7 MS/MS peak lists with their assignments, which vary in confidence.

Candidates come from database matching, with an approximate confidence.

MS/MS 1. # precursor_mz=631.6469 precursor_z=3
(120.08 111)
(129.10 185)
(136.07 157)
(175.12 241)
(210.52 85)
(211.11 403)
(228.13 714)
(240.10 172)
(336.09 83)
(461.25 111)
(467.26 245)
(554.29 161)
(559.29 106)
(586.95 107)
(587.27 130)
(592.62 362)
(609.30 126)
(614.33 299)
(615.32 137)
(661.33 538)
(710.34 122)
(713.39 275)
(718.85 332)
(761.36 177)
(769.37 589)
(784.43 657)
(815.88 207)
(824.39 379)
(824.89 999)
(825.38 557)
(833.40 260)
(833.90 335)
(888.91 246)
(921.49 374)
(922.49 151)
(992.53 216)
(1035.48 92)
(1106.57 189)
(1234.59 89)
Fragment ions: -
Putative peptide: unknown

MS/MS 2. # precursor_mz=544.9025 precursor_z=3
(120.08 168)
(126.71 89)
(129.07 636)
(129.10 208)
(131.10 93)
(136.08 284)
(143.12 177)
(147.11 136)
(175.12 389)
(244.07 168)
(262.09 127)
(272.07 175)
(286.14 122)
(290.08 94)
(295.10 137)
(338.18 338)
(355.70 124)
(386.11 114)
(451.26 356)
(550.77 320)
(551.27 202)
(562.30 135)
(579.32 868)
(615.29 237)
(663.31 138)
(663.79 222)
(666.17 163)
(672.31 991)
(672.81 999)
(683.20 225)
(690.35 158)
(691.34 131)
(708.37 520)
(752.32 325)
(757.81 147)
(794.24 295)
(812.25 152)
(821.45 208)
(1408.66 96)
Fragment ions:
- 175.12: y1
- 338.18: y2
- 451.26: y3
- 579.32: y4
- 708.37: y5
- 821.45: y6
- 550.77: y8^2
- 615.29: y9^2
- 672.31: y10^2
- 752.32: y11^2
- 290.08: b2
- 812.25: b6
- 562.30: y4-NH3
- 690.35: y5-H2O
- 691.34: y5-NH3
- 663.31: y10-H2O^2
- 663.79: y10-NH3^2
- 272.07: b2-H2O
- 386.11: b3-H2O
- 666.17: b5-H2O
- 794.24: b6-H2O
- 262.09: a2
- 136.08: Imm-Y
- 672.81: y10^2 iso1
Putative peptide: EC[Carbamidomethyl]NEEQLEQIYR, carrying a sodium ion in place of a proton (+21.982 Da) at an undetermined site (90%)
Protein match: Vitellogenin-6 (vit-6, P18948)

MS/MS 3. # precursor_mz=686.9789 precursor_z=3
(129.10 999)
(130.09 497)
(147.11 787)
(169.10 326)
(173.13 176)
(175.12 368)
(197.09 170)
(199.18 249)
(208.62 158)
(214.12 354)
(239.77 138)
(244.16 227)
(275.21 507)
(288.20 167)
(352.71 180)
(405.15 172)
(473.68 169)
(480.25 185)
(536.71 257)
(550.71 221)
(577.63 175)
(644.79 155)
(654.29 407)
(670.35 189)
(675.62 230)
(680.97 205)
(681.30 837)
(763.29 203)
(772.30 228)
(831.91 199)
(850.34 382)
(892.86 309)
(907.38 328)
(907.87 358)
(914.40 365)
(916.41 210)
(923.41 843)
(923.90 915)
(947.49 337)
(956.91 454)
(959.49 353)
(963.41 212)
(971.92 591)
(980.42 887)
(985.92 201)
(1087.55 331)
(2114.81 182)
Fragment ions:
- 147.11: y1
- 275.21: y2
- 959.49: y8
- 480.25: y8^2
- 1087.55: y9
- 923.41: y15^2
- 980.42: y16^2
- 214.12: b2
- 956.91: b16^2
- 129.10: y1-H2O
- 130.09: y1-NH3
- 914.40: y15-H2O^2
- 971.92: y16-NH3^2
- 197.09: b2-NH3
- 680.97: precursor-H2O^3
- 681.30: precursor-NH3^3
Putative peptide: VNGEEIEYQPESEIEKK and a calcium ion in place of two protons (+37.947 Da), position not fixed by the fragments (40%); else another sequence or form (60%)

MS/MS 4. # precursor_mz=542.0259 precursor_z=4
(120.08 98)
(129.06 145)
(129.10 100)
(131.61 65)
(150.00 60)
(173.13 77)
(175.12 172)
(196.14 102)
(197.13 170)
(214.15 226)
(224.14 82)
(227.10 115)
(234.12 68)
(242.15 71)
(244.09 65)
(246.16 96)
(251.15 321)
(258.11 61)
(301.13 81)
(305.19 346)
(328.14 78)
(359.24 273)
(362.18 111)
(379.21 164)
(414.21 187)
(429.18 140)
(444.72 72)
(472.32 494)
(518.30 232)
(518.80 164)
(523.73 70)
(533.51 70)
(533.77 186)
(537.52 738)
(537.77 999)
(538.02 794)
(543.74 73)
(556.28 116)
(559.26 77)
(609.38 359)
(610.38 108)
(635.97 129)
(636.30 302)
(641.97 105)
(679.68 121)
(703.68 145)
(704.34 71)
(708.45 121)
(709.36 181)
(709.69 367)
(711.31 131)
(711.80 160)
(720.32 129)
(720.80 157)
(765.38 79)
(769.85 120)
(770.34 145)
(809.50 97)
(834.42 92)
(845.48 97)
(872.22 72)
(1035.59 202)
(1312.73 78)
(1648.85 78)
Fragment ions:
- 175.12: y1
- 246.16: y2
- 359.24: y3
- 472.32: y4
- 609.38: y5
- 305.19: y5^2
- 708.45: y6
- 809.50: y7
- 1035.59: y9
- 518.30: y9^2
- 765.38: y13^2
- 556.28: y14^3
- 641.97: y16^3
- 679.68: y17^3
- 242.15: b2
- 636.30: b5
- 224.14: b2-H2O
- 720.32: b12-H2O^2
- 720.80: b12-NH3^2
- 769.85: b13-H2O^2
- 770.34: b13-NH3^2
- 214.15: a2
- 537.52: precursor-H2O^4
- 537.77: precursor-NH3^4
- 227.10: int(PE)
- 251.15: int(HL)
- 258.11: int(QE)
- 538.02: precursor-NH3^4 iso1
Putative peptide: QIQEHEQNTPETVHLIAR plus a sodium ion in place of a proton (+21.982 Da), site not determined (90%)

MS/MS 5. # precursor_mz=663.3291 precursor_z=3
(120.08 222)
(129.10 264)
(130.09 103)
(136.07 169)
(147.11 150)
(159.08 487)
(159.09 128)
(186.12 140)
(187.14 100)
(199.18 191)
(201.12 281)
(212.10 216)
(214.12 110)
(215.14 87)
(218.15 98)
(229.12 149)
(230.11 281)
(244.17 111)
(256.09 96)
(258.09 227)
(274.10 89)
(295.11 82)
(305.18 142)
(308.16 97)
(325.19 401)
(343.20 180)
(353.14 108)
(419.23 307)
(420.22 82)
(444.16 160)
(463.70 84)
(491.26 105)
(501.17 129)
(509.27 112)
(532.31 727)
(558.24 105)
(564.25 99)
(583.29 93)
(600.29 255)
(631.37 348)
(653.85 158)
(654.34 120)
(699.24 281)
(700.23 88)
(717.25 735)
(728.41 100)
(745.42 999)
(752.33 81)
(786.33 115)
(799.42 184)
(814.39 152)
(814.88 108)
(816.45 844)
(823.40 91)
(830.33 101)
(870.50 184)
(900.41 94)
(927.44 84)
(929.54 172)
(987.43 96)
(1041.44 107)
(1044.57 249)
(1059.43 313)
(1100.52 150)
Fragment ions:
- 147.11: y1
- 218.15: y2
- 305.18: y3
- 419.23: y4
- 532.31: y5
- 631.37: y6
- 745.42: y7
- 816.45: y8
- 929.54: y9
- 1044.57: y10
- 823.40: y15^2
- 230.11: b2
- 343.20: b3
- 786.33: b6
- 129.10: y1-H2O
- 130.09: y1-NH3
- 201.12: y2-NH3
- 799.42: y8-NH3
- 814.39: y15-H2O^2
- 814.88: y15-NH3^2
- 212.10: b2-H2O
- 325.19: b3-H2O
- 159.08: int(GT)
- 186.12: int(NV-CO)
- 187.14: int(TI-CO)
- 214.12: int(NV)
- 215.14: int(TI)
- 229.12: int(DL)
- 256.09: int(GTD-H2O)
- 258.09: int(PC[Carbamidomethyl])
- 274.10: int(GTD)
- 444.16: int(PC[Carbamidomethyl]E[Carbamidomethyl])
- 717.25: int(PC[Carbamidomethyl]E[Carbamidomethyl]GTD)
Putative peptide: QTIPC[Carbamidomethyl]E[Carbamidomethyl]GTDLANVLNSAK (65%); else another sequence or form (35%)

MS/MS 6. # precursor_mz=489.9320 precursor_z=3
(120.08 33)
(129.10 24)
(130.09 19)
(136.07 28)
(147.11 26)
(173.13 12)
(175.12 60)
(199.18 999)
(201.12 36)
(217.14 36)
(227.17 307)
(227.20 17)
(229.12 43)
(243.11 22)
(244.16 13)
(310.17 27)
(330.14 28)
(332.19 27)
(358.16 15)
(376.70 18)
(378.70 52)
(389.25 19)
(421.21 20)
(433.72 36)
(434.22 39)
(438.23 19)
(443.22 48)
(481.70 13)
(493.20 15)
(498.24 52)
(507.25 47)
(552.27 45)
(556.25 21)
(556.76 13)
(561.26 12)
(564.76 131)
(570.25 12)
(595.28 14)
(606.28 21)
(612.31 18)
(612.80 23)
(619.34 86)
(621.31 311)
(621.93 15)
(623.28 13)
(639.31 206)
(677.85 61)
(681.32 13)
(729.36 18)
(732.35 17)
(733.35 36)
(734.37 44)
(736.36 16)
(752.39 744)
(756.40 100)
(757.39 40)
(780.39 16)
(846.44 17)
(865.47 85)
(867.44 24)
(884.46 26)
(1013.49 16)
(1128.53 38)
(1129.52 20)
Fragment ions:
- 175.12: y1
- 389.25: y3
- 619.34: y5
- 310.17: y5^2
- 756.40: y6
- 378.70: y6^2
- 884.46: y7
- 1013.49: y8
- 507.25: y8^2
- 1128.53: y9
- 564.76: y9^2
- 621.31: y10^2
- 677.85: y11^2
- 227.17: b2
- 433.72: y7-H2O^2
- 434.22: y7-NH3^2
- 498.24: y8-H2O^2
- 556.25: y9-NH3^2
- 612.31: y10-H2O^2
- 612.80: y10-NH3^2
- 199.18: a2
- 201.12: int(LN[Deamidated]-CO)
- 229.12: int(LN[Deamidated])
- 358.16: int(LN[Deamidated]E)
Putative peptide: IILN[Deamidated]EQHETTIR (99%)
Mass error: +0.9 ppm; Matched intensity: 58%; Protein match: Vitellogenin-6 (vit-6, P18948); Residues the ladder does not order: E8-T9, T10-I11

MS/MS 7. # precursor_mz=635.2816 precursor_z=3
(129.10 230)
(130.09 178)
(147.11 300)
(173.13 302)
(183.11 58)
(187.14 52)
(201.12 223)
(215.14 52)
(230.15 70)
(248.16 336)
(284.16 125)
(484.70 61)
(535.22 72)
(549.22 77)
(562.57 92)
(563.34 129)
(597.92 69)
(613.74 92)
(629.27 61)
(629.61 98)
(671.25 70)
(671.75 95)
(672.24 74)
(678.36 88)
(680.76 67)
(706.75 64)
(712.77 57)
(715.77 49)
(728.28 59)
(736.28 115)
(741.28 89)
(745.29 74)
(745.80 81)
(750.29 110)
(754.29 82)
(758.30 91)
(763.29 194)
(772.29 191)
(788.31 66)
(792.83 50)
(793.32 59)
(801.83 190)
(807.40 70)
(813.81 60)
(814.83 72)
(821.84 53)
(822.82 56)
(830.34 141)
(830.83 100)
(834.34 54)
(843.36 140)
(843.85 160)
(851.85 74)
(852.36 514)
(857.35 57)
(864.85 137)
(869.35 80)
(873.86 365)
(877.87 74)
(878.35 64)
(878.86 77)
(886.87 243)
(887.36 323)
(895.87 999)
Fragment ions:
- 147.11: y1
- 248.16: y2
- 563.34: y5
- 678.36: y6
- 807.40: y7
- 745.29: y12^2
- 801.83: y13^2
- 852.36: y14^2
- 895.87: y15^2
- 201.12: b2
- 129.10: y1-H2O
- 130.09: y1-NH3
- 230.15: y2-H2O
- 736.28: y12-H2O^2
- 792.83: y13-H2O^2
- 793.32: y13-NH3^2
- 843.36: y14-H2O^2
- 843.85: y14-NH3^2
- 886.87: y15-H2O^2
- 887.36: y15-NH3^2
- 183.11: b2-H2O
- 284.16: b3-H2O
- 173.13: a2
- 629.27: precursor-H2O^3
- 629.61: precursor-NH3^3
- 187.14: int(TL-CO)
- 215.14: int(TL)
- 745.80: y12^2 iso1
Putative peptide: ISTLEEEQEEDTTITK and a calcium ion in place of two protons (+37.947 Da), position not fixed by the fragments (90%)
Protein match: Guanyl-specific ribonuclease pgl-3 (pgl-3, G5EBV6)

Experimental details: The sample originates from Caenorhabditis elegans. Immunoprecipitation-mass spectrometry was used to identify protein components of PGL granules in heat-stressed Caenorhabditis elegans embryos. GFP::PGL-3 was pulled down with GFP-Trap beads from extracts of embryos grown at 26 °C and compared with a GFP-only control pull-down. Conditions of this sample: material: embryos; treatment: heat stress (26 °C); extract: GFP-Trap immunoprecipitation. The digestion used trypsin. The peptide ions were fragmented by HCD; the mass spectrometer was Orbitrap Exploris 480.